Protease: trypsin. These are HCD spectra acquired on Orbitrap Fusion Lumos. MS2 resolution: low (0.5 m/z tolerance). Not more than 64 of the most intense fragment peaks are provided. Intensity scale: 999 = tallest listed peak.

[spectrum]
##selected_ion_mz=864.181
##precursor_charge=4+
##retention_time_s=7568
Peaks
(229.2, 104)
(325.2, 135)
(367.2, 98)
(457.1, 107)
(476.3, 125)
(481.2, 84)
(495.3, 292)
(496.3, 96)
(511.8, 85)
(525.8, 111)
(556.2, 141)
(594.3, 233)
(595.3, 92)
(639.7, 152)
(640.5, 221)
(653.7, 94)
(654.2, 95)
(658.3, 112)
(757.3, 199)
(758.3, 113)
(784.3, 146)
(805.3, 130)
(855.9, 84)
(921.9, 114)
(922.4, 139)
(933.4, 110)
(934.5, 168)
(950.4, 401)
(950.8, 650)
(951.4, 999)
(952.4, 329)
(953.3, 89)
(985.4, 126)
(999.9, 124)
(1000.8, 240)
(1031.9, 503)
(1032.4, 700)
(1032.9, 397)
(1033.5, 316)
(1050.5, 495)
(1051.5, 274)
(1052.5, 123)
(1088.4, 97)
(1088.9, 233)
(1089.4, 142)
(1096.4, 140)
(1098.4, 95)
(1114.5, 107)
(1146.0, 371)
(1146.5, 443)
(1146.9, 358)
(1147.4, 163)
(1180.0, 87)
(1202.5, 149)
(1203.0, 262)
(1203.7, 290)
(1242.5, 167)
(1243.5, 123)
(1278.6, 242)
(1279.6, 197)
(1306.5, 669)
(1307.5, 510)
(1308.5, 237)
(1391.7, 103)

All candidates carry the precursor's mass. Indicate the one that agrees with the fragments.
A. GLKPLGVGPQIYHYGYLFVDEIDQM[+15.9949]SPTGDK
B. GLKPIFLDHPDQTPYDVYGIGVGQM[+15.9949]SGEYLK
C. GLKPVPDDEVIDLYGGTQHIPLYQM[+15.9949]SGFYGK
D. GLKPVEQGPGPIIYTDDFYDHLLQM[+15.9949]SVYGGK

The answer is C. Number of matched b and y ions: 3 for A, 7 for B, 23 for C and 5 for D.

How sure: almost certain
Assignments: 367.2: y_3 | 658.3: y_6 | 805.3: y_7 | 933.4: y_8 | 1096.4: y_9 | 1306.5: y_11 | 922.4: y_16++ | 950.8: y_17++ | 1032.4: y_18++ | 1088.4: y_19++ | 1146.5: y_20++ | 1203.0: y_21++ | 495.3: b_5 | 951.4: b_9 | 476.3: b_9++ | 1050.5: b_10 | 525.8: b_10++ | 1278.6: b_12 | 639.7: b_12++ | 1391.7: b_13 | 934.5: b_9-NH3 | 952.4: b_9 M+1 | 1051.5: b_10 M+1 | 1279.6: b_12 M+1 | 1307.5: y_11 M+1